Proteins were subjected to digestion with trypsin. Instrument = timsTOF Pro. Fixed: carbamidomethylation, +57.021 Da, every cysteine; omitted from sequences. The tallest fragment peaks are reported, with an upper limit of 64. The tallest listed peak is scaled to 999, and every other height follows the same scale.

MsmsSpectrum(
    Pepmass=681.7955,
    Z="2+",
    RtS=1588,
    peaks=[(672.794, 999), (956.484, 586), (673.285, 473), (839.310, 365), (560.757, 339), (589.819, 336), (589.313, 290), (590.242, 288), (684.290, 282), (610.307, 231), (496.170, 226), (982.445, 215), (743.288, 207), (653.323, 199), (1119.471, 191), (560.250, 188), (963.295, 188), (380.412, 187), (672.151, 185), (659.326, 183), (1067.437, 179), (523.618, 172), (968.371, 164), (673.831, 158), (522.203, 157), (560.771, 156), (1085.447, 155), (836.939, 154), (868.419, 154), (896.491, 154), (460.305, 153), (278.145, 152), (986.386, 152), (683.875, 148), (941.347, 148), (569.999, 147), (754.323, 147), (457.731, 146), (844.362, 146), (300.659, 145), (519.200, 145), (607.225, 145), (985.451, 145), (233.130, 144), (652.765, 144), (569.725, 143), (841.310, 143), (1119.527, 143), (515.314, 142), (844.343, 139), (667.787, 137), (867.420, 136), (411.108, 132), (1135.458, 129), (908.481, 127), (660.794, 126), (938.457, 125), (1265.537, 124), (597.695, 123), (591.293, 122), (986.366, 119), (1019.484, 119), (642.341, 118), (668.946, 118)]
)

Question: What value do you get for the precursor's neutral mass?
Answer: 1361.576 Da, where the mass equals 2 times (m/z − 1.00728).

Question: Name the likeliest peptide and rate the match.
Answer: ENHDIDDFVMK
P(correct): 99%

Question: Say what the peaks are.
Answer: {"y(6)": 754.323, "y(7)": 867.420, "y(8)": 982.445, "y(9)": 1119.527, "y(9)^2": 560.250, "b(4)": 496.170, "b(7)": 839.310, "b(8)": 986.386, "b(9)": 1085.447, "b(8)-H2O": 968.371, "b(9)-H2O": 1067.437, "parent-H2O^2": 672.794, "parent-NH3^2": 673.285}